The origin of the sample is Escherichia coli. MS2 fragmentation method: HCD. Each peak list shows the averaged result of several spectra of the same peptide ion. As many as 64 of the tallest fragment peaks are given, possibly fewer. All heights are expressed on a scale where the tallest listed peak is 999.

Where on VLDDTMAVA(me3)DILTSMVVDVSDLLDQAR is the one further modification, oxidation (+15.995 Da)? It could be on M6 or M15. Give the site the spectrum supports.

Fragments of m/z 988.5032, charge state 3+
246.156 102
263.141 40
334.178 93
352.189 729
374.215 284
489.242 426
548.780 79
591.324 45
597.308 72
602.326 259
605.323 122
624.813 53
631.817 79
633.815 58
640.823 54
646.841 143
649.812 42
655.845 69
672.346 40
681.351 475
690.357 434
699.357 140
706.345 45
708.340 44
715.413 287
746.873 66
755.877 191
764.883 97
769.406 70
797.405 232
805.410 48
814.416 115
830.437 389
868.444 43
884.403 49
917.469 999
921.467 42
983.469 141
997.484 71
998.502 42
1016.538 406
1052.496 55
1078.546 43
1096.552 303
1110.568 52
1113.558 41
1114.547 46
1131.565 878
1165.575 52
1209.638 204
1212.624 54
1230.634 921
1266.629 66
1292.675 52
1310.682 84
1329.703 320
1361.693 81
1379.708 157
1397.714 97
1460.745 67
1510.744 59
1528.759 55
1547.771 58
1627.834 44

Take y(13) at 1460.745 and y(14) at 1547.771: this evidence fits M6 and not M15. Answer: M6 (VLDDTM(ox)AVA(me3)DILTSMVVDVSDLLDQAR).

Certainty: fairly high, 95%
Identified fragments:
ion	m/z
y(8)	917.469
y(11)	1230.634
y(10)	1131.565
y(4)	489.242
y(9)	1016.538
y(7)	830.437
y(12)	1329.703
y(6)	715.413
y(3)	374.215
y(5)	602.326
b(8)-CH4SO	797.405
y(2)	246.156
y(13)	1460.745
y(14)	1547.771
y(11)-H2O	1212.624
y(10)-NH3	1114.547
y(10)-H2O	1113.558